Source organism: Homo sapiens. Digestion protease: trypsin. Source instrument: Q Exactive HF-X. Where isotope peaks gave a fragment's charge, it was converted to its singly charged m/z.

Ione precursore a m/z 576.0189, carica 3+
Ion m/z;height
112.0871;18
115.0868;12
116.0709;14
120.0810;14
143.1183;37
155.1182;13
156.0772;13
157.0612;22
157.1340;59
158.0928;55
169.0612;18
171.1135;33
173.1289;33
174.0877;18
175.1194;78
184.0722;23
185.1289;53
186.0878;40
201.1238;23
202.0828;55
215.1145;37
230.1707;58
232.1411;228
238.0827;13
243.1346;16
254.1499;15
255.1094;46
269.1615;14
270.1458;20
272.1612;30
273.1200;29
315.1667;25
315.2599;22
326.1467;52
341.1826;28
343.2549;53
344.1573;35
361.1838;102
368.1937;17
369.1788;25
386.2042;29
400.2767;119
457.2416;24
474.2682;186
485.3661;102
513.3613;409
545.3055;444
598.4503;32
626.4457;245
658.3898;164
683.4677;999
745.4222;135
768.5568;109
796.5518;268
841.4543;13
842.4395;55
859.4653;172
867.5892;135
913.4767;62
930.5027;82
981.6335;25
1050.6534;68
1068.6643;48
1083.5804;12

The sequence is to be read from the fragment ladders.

A precursor at m/z 576.0189 with charge 3+ means a neutral mass of 1725.035 Da.

y ladder from the C-terminus, baseline water + proton = 19.018:
y1 175.1194: +156.1016 = R
y2 232.1411: +57.0217 = G
y3 361.1838: +129.0427 = E
y4 474.2682: +113.0844 = L/I
y5 545.3055: +71.0373 = A
y6 658.3898: +113.0843 = L/I
y7 745.4222: +87.0324 = S
y8 859.4653: +114.0431 = N
y9 930.5027: +71.0374 = A
Intact peptide (MH+) less the final y ion: 795.54 = an unassigned stretch

b ladder (N-terminus first), start = proton (1.007):
b1 343.2549: +342.2476 = L/I with the terminal +229.16
b2 400.2767: +57.0218 = G
b3 513.3613: +113.0846 = L/I
b4 626.4457: +113.0844 = L/I
b5 683.4677: +57.0220 = G
b6 796.5518: +113.0841 = L/I
b7 867.5892: +71.0374 = A
b8 981.6335: +114.0443 = N
b9 1068.6643: +87.0308 = S

(tmt)-LGLLGLANSLAIEGR, calculated mass 1725.035 Da, is the peptide that was matched. The mass differences alone cannot distinguish L from I.

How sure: confident
Explained peaks:
- 175.1194: y1
- 232.1411: y2
- 361.1838: y3
- 474.2682: y4
- 545.3055: y5
- 658.3898: y6
- 745.4222: y7
- 859.4653: y8
- 930.5027: y9
- 343.2549: b1
- 400.2767: b2
- 513.3613: b3
- 626.4457: b4
- 683.4677: b5
- 796.5518: b6
- 867.5892: b7
- 981.6335: b8
- 1068.6643: b9
- 158.0928: y1-17
- 215.1145: y2-17
- 344.1573: y3-17
- 457.2416: y4-17
- 841.4543: y8-18
- 842.4395: y8-17
- 913.4767: y9-17
- 1083.5804: y11-17
- 1050.6534: b9-18
- 315.2599: a1
- 485.3661: a3
- 598.4503: a4
- 768.5568: a6
- 143.1183: int GL-28
- 157.1340: int LA-28
- 171.1135: int GL
- 173.1289: int SL-28
- 174.0877: int NS-28
- 184.0722: int NS-18
- 185.1289: int LA
- 186.0878: int AN
- 201.1238: int SL
- 202.0828: int NS
- 243.1346: int IE
- 254.1499: int SLA-18
- 255.1094: int ANS-18
- 272.1612: int SLA
- 273.1200: int ANS
- 315.1667: int NSL
- 386.2042: int LANS
- 112.0871: immonium R-17
- 230.1707: intact tag